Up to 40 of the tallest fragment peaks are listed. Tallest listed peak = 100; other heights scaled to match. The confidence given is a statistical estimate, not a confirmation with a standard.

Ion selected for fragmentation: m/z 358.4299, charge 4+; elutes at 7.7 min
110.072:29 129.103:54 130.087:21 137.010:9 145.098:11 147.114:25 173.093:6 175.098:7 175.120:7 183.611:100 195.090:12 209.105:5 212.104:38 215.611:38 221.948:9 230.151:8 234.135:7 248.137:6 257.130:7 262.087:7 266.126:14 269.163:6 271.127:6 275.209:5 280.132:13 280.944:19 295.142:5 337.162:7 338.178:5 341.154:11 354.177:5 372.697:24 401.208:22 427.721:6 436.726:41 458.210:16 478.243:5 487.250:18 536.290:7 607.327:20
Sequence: PNM[Oxidation]VTAGHAC[Carbamidomethyl]TKK [confident]
Mods: oxidation on M3 and carbamidomethylation on C10
Molecular formula: C58H99N19O19S2
Calculated mass: 1429.6806 Da
Mass error: +6.9 ppm
Explained intensity: 61%
Protein match: Fructose-bisphosphate aldolase B (ALDOB, P05062)
Protein's organism: Homo sapiens
Observed mass: 1429.690 Da
Peak assignments: 110.072: immonium H; 129.103: y1-H2O; 130.087: y1-NH3; 145.098: internal-TA-CO; 147.114: y1; 173.093: internal-TA; 195.090: internal-GH; 209.105: internal-HA; 212.104: b2; 230.151: internal-TK; 262.087: internal-NM[Oxidation]; 266.126: internal-AGH; 275.209: y2; 295.142: b3-CH4SO; 337.162: internal-AGHA; 372.697: y6++; 401.208: y7++; 427.721: y8-H2O++; 436.726: y8++; 458.210: b4; 478.243: y9-H2O++; 487.250: y9++; 536.290: y4; 607.327: y5

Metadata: Organism(s): Homo sapiens. Recorded for this sample: method: Q Exactive, LC-MS/MS. Proteolysis: trypsin. Peptide fragmentation: HCD.